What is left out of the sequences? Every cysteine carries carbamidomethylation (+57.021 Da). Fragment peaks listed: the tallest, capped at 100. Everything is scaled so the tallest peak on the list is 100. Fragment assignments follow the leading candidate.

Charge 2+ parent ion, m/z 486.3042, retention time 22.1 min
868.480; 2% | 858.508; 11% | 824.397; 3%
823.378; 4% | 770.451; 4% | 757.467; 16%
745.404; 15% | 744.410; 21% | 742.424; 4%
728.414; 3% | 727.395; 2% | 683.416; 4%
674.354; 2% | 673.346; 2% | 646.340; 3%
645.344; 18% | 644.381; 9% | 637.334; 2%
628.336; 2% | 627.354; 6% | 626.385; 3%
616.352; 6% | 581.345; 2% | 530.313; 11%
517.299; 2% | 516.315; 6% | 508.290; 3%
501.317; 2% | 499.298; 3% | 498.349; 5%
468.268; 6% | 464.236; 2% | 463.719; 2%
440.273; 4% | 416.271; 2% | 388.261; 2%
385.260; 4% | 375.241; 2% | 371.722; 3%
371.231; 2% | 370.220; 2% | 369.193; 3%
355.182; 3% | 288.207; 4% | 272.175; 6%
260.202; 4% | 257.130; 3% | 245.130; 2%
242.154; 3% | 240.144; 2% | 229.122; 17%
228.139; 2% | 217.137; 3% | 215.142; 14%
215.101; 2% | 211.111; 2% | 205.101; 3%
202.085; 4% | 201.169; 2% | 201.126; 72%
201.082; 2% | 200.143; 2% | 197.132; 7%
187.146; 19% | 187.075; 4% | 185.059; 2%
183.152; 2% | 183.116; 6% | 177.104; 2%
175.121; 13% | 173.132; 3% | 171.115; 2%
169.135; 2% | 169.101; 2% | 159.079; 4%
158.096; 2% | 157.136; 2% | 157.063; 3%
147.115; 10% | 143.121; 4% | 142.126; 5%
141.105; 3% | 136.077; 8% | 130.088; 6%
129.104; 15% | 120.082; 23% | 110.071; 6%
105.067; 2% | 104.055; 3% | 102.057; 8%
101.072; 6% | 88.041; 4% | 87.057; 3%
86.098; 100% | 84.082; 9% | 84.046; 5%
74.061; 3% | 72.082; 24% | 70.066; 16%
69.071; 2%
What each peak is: y1 +K = 147.115, y2 +L = 260.202, y3 +Q = 388.261, y4 +Q = 516.315, y5 +Q = 644.381, y6 +L = 757.467, y7 +T = 858.508, b2 +IT = 215.142, y1-H2O = 129.104, y1-NH3 = 130.088, y3-NH3 = 371.231, y4-NH3 = 499.298, y5-NH3 = 627.354, b2-H2O = 197.132, a2 = 187.146, T immonium = 74.061, Q-NH3 immonium = 84.046, K-NH3 immonium = 84.082, L/I immonium = 86.098, Q immonium = 101.072
Proposed peptide: ITLQQQLK
Confidence: 99%
Alternative assignments: -
PTMs: none; Calculated mass: 970.5811 Da; Intensity explained: 36%; Cleavages seen: 7 of 7; Protein: DNA topoisomerase 1 (TOP1, P11387); Termini: one end was not made by the enzyme

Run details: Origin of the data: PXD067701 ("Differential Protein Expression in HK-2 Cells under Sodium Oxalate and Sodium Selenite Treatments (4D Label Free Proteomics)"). The biological material was derived from Homo sapiens. Sample details: strain: HK-2; material: cells; treatment: sodium oxalate. Proteins were proteolysed with trypsin. Fragmentation: HCD; instrument: Q Exactive.